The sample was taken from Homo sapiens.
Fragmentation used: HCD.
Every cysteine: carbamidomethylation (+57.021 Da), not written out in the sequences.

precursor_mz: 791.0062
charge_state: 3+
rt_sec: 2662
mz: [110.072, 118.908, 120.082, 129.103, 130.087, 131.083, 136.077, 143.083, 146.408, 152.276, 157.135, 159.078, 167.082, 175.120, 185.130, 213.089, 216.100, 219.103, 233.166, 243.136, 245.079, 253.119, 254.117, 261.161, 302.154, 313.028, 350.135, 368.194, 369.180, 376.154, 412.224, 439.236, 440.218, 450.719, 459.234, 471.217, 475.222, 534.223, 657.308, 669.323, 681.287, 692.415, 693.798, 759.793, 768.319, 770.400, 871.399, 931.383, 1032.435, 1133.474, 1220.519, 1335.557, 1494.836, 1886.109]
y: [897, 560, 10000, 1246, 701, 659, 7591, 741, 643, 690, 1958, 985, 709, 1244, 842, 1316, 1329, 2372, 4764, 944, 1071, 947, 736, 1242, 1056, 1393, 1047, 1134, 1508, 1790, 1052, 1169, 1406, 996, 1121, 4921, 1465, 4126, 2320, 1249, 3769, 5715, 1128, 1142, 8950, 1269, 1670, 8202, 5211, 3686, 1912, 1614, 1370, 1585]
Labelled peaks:
534.223 y4
681.287 y5 +F
768.319 y6 +S
931.383 y7 +Y
1032.435 y8 +T
1133.474 y9 +T
1220.519 y10 +S
1335.557 y11 +D
216.100 b2 +QS
245.079 y2-H2O
376.154 y6-NH3^2
368.194 b4-H2O
369.180 b4-NH3
439.236 b5-H2O
440.218 b5-NH3
669.323 b7-H2O
871.399 b9-H2O
143.083 AA internal
350.135 DSF internal
120.082 imm(F)
136.077 imm(Y)
Assignment: QSVAATEDSFDSTTYSFRDED [90%]
Modifications: none | Calculated mass: 2369.9772 Da | Error: +8.3 ppm | Bond coverage: 9 of 20 | Observed mass: 2369.997 Da | Residues the ladder does not order: Q1-S2, V3-F10, R18-D21